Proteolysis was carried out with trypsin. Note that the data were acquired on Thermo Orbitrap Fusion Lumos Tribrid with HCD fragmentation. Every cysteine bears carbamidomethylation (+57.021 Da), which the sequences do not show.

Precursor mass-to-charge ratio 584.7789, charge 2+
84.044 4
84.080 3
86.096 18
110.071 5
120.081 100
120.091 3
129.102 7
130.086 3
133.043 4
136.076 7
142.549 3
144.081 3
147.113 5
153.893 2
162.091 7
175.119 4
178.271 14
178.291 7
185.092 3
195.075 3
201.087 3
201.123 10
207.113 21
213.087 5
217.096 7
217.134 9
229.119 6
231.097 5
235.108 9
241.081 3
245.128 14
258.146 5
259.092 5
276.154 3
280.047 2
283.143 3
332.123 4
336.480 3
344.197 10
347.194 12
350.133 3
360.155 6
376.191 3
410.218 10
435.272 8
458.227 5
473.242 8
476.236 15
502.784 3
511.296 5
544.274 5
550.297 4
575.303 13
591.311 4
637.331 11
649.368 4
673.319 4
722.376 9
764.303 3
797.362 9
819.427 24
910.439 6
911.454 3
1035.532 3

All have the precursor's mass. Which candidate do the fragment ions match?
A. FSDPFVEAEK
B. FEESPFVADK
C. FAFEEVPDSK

A
Count of matched b and y ions: 10 for A, 1 for B and 1 for C.

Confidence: confident
Matched peaks: y1 147.11, y2 276.15, y3 347.19, y4 476.24, y5 575.30, y6 722.38, y7 819.43, y7(2+) 410.22, b2 235.11, b3 350.13, y1-H2O 129.10, y1-NH3 130.09, y2-H2O 258.15, y4-H2O 458.23, b2-H2O 217.10, b3-H2O 332.12, a2 207.11, int(DP-CO) 185.09, int(EA) 201.09, int(VE-CO) 201.12, int(DP) 213.09, int(PF-CO) 217.13, int(VE) 229.12, int(PF) 245.13, int(PFV) 344.20, int(DPF) 360.16, int(PFVE) 473.24, int(PFVEA) 544.27, int(PFVEAE) 673.32, imm E-H2O 84.04, imm K-NH3 84.08, imm F 120.08